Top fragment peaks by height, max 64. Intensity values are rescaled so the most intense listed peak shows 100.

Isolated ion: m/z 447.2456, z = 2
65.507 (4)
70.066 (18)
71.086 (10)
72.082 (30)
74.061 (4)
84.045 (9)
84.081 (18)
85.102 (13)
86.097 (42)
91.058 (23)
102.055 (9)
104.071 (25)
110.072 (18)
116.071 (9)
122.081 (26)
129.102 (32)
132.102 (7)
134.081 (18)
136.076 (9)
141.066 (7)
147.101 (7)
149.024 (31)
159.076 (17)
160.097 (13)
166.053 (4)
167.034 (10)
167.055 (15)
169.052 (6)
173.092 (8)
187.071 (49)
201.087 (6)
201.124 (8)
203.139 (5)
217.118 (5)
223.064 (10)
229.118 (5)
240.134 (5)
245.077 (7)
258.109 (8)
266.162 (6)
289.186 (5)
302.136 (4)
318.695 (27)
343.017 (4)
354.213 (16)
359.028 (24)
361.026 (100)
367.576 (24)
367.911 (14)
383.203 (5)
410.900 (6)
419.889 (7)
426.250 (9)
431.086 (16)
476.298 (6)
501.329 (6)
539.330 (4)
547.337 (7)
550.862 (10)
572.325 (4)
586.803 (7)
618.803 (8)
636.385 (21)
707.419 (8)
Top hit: GEAPLHKAA (toss-up, 60%); else DAAPLPRPG (toss-up, 40%)
The evidence is split between these peptides.
Measured neutral mass: 892.477 Da
Interpreted peaks for the first candidate: 70.066 = immonium P | 84.045 = immonium E-H2O | 84.081 = immonium K-NH3 | 86.097 = immonium L/I | 102.055 = immonium E | 110.072 = immonium H | 159.076 = a2 | 187.071 = b2 | 258.109 = b3 | 289.186 = y3 | 318.695 = y6++ | 354.213 = y7++ | 426.250 = y4 | 476.298 = internal PLHK | 539.330 = y5 | 547.337 = internal PLHKA | 636.385 = y6 | 707.419 = y7

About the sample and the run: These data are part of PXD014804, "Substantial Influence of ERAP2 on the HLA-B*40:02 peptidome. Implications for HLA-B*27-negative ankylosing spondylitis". Sample from Homo sapiens. Sample details: strain: HMy2.C1R transfected with HLA-B*40:02; material: B lymphoblastoid cells; extract: HLA class I-bound peptides (W6/32 immunoaffinity, acid elution). Note that the peptides were measured with no protease digestion. Mass spectrometer: Q Exactive. Fragmentation method: HCD.